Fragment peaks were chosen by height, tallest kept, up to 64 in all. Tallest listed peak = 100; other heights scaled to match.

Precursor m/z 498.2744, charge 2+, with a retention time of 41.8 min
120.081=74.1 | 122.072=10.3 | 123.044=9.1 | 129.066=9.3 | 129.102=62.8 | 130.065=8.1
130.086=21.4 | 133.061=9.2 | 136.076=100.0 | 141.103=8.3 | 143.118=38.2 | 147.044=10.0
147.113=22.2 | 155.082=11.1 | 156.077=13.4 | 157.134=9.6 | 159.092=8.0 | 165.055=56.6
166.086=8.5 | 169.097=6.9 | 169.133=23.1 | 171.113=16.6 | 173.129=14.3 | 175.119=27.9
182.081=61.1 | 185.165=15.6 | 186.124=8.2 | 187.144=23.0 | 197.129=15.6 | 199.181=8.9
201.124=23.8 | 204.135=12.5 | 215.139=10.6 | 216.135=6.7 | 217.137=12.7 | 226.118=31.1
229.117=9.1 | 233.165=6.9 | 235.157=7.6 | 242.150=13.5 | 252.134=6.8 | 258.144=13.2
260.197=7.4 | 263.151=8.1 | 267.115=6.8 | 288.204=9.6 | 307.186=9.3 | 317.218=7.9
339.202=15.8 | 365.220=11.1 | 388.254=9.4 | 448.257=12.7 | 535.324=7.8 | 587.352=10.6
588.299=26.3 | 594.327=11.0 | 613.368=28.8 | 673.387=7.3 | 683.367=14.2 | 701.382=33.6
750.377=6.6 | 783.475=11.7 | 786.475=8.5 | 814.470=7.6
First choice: KGSISDLLY (highly likely, 95%)
Chemical formula: C45H74N10O15 | Calculated monoisotopic mass: 994.5335 Da | Precursor error: +0.7 ppm | Backbone bonds with an ion: 4 of 8 | Organism: Mus musculus | Measured neutral mass: 994.534 Da
Peaks accounted for:
136.08 immonium Y
182.08 y_1
701.38 b_7
588.30 b_6
683.37 b_7-H2O
258.14 internal-GSI
786.48 a_8
186.12 b_2
814.47 b_8
673.39 a_7
169.10 b_2-NH3

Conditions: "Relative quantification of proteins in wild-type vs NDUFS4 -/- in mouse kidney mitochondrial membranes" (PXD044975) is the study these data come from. Organism: Mus musculus. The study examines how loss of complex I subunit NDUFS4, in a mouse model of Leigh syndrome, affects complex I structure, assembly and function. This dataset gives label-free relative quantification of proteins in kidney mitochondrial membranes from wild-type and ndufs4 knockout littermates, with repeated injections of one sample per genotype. Experimental condition: material: kidney mitochondrial membranes; genotype: Ndufs4 knockout (-/-); health: Leigh syndrome model; time: age 4-5 weeks. The sample was digested using trypsin. Note that the data were acquired on Q Exactive HF with HCD fragmentation.